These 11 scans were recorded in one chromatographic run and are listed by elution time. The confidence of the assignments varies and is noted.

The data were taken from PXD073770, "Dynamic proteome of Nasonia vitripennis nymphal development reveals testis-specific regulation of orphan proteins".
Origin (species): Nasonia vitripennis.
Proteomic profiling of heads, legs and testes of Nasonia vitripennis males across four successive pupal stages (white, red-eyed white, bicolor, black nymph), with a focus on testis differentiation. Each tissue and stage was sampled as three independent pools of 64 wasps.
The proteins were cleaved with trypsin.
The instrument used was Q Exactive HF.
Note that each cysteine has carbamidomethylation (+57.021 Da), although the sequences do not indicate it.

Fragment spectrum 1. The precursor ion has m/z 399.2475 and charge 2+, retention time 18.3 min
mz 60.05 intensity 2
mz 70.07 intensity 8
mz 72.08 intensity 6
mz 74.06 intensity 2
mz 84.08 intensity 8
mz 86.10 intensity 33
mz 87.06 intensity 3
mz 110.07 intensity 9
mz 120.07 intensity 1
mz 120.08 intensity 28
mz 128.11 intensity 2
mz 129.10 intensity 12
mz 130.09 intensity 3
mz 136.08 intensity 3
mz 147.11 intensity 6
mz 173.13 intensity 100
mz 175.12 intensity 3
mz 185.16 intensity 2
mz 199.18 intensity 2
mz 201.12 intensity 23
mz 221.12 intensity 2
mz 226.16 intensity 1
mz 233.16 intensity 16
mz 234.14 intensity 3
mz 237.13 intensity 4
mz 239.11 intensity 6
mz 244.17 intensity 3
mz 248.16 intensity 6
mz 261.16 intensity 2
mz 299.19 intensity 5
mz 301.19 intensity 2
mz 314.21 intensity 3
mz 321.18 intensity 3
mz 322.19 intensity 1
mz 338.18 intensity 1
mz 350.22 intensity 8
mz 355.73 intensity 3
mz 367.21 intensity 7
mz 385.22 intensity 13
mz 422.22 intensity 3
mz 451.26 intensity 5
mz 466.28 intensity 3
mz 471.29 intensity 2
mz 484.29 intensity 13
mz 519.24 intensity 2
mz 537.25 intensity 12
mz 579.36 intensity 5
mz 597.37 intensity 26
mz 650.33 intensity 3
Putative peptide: SLLVHTK
Match probability: 90%
PTMs: none; Formula: C36H64N10O10; Calculated monoisotopic mass: 796.4807 Da
Peak labels: 173.13 a2; 86.10 imm(L/I); 597.37 y5; 201.12 b2; 385.22 y3; 484.29 y4; 129.10 y1-18; 110.07 imm(H); 350.22 int. LVH; 84.08 imm(K-17); 367.21 y3-18; 147.11 y1; 72.08 imm(V); 248.16 y2; 239.11 int. HT; 451.26 int. LVHT; 579.36 y5-18; 299.19 y5(2+); 237.13 int. VH; 314.21 b3; 355.73 y6(2+); 466.28 y4-18; 130.09 y1-17; 60.05 a1; 74.06 imm(T); 338.18 int. VHT
Probably co-isolated: FIDTSSK/2 at m/z 399.21, with 234.14 y2; 261.16 b2; 321.18 y3; 422.22 y4; 537.25 y5; 650.33 y6

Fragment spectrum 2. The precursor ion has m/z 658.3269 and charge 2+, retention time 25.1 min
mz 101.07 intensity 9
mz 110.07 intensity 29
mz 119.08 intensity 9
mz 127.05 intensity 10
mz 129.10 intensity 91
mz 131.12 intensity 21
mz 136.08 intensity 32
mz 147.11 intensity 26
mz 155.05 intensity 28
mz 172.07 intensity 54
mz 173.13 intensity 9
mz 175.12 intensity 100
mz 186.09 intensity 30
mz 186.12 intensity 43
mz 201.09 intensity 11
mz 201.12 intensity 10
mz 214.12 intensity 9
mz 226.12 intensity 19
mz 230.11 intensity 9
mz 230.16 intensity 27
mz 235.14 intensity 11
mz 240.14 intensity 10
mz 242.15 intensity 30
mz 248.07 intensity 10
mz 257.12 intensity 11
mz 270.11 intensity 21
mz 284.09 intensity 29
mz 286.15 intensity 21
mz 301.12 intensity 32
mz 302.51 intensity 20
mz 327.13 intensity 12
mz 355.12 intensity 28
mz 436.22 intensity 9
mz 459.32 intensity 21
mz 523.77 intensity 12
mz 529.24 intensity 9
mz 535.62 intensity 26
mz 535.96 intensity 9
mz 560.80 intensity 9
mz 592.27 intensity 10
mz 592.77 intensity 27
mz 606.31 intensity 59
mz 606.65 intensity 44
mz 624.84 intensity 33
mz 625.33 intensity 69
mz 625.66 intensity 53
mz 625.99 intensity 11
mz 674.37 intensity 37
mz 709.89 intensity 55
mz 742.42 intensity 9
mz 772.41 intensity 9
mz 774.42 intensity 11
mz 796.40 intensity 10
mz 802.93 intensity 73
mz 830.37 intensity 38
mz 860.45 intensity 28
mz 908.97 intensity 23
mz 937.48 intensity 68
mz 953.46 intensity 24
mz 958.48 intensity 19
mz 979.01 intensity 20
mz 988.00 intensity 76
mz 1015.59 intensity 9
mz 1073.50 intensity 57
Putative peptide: unassigned

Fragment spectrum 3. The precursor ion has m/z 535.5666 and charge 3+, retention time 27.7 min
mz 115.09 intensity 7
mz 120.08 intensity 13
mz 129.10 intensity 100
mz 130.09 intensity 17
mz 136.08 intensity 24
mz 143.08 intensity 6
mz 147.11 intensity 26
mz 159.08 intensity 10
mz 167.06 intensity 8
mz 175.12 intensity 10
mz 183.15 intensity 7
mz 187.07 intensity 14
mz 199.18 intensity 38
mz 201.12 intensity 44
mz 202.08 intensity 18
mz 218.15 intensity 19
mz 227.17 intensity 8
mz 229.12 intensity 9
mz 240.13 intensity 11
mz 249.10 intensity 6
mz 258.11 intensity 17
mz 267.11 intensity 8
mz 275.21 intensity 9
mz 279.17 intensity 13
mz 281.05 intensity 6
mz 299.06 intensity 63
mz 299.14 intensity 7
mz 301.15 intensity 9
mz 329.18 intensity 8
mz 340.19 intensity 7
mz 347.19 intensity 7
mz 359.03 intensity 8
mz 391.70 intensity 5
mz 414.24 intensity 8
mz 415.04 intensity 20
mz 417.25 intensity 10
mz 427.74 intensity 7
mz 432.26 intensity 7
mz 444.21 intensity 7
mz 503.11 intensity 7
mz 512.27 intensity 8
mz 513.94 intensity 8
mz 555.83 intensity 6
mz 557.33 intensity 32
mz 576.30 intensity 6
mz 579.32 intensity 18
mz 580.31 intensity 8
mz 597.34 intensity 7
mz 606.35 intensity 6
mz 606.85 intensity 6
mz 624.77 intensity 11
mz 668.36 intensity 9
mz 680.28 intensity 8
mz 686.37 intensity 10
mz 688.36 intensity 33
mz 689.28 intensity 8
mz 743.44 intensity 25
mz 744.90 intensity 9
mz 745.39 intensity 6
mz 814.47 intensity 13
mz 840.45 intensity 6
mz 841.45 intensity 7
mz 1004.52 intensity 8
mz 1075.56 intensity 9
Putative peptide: not identified

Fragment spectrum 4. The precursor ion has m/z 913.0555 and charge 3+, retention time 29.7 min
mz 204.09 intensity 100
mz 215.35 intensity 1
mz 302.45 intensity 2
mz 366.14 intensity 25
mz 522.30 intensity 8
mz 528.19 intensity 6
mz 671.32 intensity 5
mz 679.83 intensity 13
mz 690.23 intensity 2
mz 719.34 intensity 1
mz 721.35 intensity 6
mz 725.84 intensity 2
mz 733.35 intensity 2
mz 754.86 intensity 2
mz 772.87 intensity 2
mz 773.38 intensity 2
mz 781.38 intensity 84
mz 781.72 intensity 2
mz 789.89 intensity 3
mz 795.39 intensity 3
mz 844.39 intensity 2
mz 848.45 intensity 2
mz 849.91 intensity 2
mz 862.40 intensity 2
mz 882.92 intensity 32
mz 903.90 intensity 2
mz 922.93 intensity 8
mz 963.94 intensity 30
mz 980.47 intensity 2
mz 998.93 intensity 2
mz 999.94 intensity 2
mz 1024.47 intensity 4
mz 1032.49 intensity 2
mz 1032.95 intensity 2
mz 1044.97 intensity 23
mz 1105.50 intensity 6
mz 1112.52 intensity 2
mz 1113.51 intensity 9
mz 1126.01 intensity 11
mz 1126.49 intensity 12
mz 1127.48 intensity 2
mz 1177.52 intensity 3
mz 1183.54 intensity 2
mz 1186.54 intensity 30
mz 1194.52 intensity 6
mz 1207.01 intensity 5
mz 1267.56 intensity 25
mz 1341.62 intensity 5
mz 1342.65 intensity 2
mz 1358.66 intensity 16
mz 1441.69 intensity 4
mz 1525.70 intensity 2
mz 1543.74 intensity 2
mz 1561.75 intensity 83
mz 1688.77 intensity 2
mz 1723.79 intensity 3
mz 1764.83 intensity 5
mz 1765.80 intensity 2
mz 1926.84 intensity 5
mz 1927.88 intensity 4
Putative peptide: no peptide assigned

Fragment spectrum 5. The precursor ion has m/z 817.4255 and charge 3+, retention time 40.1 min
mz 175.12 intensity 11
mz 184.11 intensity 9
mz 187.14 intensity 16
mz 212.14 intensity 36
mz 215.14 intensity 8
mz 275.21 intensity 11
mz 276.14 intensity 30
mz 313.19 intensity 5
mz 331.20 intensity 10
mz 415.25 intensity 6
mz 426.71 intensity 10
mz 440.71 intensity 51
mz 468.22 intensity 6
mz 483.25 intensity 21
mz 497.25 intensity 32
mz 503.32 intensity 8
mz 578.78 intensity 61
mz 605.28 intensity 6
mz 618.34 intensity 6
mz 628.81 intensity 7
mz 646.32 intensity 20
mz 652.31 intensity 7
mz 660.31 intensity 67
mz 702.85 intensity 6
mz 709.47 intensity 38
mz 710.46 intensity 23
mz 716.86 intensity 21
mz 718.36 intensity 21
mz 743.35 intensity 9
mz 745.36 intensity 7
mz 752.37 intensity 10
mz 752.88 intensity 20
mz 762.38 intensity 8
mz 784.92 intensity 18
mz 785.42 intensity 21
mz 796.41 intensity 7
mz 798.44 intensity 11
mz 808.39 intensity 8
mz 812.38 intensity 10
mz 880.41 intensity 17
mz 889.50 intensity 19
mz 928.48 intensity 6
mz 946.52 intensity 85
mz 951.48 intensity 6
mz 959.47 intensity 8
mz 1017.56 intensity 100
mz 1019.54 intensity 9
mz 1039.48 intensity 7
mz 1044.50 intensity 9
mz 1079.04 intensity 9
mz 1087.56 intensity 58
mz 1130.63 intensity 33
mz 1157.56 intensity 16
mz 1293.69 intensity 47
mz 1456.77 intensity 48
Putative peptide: no reliable match
Part of the spectrum fits: M(ox)KPNQQHIYYIAGASIDEVKK/3 at m/z 817.09, with 275.21 y2; 276.14 b2; 503.32 y4; 618.34 y5; 743.35 b6; 880.41 b7; 889.50 y8; 946.52 y9; 1017.56 y10; 1456.77 y13

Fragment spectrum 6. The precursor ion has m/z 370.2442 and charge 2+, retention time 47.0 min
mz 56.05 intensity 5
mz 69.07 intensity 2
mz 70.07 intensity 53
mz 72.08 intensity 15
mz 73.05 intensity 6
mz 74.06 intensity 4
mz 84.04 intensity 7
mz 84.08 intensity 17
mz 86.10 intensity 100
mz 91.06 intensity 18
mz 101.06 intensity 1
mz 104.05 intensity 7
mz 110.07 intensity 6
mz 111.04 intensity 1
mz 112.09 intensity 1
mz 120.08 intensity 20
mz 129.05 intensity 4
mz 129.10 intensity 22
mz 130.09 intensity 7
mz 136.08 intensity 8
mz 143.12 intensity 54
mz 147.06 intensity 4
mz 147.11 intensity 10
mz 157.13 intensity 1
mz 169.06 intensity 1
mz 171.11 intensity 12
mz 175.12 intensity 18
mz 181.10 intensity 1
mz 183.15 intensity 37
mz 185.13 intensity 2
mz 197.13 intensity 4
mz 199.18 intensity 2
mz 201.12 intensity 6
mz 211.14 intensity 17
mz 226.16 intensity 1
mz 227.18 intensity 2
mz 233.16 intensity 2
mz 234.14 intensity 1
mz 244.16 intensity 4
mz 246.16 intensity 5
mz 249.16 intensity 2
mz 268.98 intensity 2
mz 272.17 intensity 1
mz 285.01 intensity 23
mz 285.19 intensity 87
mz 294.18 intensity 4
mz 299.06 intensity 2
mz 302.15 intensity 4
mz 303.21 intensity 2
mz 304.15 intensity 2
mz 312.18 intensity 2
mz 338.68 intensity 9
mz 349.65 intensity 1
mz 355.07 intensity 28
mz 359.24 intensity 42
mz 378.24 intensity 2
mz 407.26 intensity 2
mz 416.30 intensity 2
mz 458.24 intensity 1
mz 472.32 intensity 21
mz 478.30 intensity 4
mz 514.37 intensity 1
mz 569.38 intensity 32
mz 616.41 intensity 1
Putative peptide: GLPIIAR
Match probability: 65%
Could also be: GLPLLAR, 5%; something else, 30%
Peak labels, assuming the first: 86.10 imm(L/I); 285.19 y5(2+); 143.12 a2; 70.07 imm(P); 359.24 y3; 183.15 int. LP-28; 569.38 y5; 472.32 y4; 175.12 y1; 211.14 int. LP; 171.11 b2; 246.16 y2; 199.18 int. II-28; 227.18 int. II; 185.13 int. IA; 112.09 imm(R-17); 157.13 int. IA-28

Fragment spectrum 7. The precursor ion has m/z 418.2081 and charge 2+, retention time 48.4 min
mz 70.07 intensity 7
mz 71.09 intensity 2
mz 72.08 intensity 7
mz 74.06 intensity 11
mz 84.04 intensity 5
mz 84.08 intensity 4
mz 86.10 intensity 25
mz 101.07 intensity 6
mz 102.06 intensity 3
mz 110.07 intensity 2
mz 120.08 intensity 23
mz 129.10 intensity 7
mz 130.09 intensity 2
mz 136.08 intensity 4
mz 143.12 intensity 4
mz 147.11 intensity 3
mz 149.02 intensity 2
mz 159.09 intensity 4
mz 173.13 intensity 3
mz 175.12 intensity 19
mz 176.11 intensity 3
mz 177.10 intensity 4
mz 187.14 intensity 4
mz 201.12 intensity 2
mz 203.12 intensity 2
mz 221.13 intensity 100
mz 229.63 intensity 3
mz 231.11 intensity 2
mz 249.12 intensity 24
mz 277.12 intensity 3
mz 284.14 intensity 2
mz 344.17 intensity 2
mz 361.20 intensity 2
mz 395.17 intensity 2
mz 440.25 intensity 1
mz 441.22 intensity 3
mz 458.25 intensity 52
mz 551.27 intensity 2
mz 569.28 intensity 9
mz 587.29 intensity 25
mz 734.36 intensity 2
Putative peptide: unassigned

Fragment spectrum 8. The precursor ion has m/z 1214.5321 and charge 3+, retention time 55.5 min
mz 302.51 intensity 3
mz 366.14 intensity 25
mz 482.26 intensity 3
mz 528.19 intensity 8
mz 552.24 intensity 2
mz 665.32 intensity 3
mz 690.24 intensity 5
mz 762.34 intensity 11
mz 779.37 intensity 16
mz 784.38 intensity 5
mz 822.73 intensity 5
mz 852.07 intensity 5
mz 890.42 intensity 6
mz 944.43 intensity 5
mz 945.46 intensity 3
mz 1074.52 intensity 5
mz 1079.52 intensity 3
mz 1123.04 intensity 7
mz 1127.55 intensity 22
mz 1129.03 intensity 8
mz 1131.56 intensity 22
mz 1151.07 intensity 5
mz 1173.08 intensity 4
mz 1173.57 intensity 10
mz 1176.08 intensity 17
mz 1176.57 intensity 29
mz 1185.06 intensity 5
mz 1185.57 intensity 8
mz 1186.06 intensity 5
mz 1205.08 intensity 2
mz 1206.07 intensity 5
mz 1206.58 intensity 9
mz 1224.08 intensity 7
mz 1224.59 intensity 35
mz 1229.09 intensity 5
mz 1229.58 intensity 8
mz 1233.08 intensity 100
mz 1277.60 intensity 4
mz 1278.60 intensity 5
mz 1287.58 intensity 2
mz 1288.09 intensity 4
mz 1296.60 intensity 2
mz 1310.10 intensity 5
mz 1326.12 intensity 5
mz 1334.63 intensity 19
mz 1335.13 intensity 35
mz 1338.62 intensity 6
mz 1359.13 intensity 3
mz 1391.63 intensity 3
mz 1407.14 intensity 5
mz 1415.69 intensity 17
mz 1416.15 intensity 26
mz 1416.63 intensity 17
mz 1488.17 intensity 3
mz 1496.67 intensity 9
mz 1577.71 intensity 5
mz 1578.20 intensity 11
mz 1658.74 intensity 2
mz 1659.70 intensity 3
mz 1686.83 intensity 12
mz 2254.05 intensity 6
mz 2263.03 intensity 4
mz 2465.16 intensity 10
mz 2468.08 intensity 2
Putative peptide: unknown

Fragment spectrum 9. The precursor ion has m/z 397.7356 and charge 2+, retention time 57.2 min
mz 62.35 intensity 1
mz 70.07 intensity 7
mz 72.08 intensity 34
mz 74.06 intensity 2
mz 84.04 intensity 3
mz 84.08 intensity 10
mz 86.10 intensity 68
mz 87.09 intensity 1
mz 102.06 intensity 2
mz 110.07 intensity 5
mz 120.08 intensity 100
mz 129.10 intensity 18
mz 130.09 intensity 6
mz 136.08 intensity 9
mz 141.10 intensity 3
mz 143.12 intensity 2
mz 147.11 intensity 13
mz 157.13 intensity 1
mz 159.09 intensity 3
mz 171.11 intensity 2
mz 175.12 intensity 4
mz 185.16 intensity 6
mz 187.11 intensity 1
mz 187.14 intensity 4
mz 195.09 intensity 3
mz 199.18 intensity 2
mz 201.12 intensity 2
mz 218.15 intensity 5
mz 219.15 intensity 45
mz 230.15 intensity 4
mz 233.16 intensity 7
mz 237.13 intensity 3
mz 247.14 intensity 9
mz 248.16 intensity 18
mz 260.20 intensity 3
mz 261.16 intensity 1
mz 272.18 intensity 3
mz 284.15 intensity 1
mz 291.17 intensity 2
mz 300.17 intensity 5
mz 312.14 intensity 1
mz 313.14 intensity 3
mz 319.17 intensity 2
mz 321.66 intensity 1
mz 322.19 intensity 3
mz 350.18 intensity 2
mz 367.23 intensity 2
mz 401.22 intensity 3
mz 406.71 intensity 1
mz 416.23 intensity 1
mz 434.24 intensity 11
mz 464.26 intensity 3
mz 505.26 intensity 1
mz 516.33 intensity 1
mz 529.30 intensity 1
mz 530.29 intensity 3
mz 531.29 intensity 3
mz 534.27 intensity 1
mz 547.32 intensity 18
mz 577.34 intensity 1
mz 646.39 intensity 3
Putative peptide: unidentified

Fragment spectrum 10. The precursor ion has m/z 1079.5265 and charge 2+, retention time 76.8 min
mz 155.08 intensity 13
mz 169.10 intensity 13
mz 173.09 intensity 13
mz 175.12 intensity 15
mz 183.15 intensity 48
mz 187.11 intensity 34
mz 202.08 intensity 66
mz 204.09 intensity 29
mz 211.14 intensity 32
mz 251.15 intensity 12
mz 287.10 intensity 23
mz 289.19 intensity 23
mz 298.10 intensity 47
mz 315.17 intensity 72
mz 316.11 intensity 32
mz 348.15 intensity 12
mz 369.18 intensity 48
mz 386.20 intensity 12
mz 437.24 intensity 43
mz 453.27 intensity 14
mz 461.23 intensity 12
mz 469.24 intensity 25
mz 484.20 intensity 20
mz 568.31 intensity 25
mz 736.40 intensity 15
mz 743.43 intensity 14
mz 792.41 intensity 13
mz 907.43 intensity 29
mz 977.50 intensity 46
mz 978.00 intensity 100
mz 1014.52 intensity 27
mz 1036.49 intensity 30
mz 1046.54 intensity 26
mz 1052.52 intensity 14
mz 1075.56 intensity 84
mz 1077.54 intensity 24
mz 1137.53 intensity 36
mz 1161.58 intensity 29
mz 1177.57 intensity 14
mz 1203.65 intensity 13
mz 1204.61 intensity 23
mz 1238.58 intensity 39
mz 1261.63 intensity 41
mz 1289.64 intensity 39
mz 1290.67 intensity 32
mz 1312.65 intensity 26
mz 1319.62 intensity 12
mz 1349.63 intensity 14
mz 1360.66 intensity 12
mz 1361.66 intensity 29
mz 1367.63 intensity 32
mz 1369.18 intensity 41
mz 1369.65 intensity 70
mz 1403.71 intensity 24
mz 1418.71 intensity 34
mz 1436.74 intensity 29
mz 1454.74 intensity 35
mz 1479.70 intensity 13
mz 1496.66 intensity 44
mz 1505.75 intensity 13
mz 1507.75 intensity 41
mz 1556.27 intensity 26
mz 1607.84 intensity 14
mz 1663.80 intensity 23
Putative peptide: unassigned

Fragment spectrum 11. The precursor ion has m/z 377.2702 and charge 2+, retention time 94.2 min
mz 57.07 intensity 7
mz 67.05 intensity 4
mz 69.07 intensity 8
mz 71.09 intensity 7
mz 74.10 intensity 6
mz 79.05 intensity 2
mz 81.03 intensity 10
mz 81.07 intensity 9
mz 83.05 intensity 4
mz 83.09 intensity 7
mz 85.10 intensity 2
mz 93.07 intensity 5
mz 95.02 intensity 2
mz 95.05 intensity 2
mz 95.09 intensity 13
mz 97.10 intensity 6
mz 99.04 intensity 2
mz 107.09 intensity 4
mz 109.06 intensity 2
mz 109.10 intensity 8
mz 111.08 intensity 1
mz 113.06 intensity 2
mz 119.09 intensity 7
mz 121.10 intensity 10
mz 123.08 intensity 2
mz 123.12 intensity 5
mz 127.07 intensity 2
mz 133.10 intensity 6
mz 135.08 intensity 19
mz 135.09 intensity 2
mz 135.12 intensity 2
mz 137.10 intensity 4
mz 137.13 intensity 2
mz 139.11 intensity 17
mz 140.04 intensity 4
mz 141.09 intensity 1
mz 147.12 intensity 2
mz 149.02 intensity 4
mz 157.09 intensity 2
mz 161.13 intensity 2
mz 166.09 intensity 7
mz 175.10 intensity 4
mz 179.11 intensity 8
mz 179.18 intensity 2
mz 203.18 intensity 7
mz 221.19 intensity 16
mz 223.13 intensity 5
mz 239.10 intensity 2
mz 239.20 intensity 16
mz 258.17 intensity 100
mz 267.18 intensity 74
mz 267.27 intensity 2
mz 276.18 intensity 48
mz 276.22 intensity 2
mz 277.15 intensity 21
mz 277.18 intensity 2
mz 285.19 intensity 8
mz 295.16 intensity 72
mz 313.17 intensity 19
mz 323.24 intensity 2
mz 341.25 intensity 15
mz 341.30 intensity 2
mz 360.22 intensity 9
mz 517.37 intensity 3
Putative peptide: not identified